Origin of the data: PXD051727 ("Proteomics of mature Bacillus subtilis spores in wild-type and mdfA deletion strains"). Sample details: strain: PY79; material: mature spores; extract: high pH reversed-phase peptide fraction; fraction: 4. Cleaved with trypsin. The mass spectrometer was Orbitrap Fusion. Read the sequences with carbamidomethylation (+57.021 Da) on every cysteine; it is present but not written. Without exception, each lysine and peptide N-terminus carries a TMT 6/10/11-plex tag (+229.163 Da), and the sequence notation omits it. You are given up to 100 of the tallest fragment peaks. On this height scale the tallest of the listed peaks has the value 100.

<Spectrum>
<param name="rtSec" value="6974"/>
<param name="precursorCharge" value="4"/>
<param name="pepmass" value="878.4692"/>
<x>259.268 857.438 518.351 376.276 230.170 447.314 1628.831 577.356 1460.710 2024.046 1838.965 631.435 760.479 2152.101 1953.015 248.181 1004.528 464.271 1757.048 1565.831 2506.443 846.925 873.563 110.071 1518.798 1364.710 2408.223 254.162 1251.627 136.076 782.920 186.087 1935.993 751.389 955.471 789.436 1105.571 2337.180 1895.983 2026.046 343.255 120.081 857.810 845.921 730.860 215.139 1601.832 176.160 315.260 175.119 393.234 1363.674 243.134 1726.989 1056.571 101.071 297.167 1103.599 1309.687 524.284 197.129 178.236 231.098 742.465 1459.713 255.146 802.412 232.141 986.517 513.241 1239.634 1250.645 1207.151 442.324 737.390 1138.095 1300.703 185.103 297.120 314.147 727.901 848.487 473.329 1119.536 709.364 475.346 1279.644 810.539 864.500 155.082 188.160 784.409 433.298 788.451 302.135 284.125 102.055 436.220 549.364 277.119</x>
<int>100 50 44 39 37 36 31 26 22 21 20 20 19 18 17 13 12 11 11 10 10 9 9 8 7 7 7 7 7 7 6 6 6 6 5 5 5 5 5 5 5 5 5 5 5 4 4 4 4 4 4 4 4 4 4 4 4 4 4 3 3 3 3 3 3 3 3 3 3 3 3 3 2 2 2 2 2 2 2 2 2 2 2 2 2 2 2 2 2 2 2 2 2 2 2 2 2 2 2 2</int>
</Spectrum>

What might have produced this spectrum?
{"YALPNSEVM[Oxidation]IHQPLGGAQGQATEIEIAAK": "99%"}

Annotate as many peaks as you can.
- y1+ +K, 376.276
- y2+ +A, 447.314
- y3+ +A, 518.351
- y4+ +I, 631.435
- y5+ +E, 760.479
- y6+ +I, 873.563
- b1+ +Y, 393.234
- b2+ +A, 464.271
- b3+ +L, 577.356
- b5+ +PN, 788.451
- b7+ +SE, 1004.528
- b8+ +V, 1103.599
- b12+, 1628.831
- b14+ +PL, 1838.965
- b15+ +G, 1895.983
- b16+ +G, 1953.015
- b17+ +A, 2024.046
- b18+ +Q, 2152.101
- b20+ +GQ, 2337.180
- b21+ +A, 2408.223
- y5-H2O+, 742.465
- y23-H2O++, 1309.687
- b7-H2O+, 986.517
- b16-NH3+, 1935.993
- a3+, 549.364
- int QG, 186.087
- int EI-CO, 215.139
- int TE, 231.098
- int EI, 243.134
- int ATE-H2O, 284.125
- int ATE, 302.135
- int QGQ, 314.147
- int PLGGAQ, 524.284
- immonium Q, 101.071
- immonium E, 102.055
- immonium H, 110.071
- immonium Y, 136.076
- intact tag, 230.170

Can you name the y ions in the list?
y1, y2, y3, y4, y5 and y6.

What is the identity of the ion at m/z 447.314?
The signal at m/z 447.314 is annotated y2+: the last 2 residues (AK), charge 1+.

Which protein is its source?
ATP-dependent Clp protease proteolytic subunit (clpP, P80244), residues 113 to 141.

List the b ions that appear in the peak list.
b1, b2, b3, b5, b7, b8, b12, b14, b15, b16, b17, b18, b20 and b21.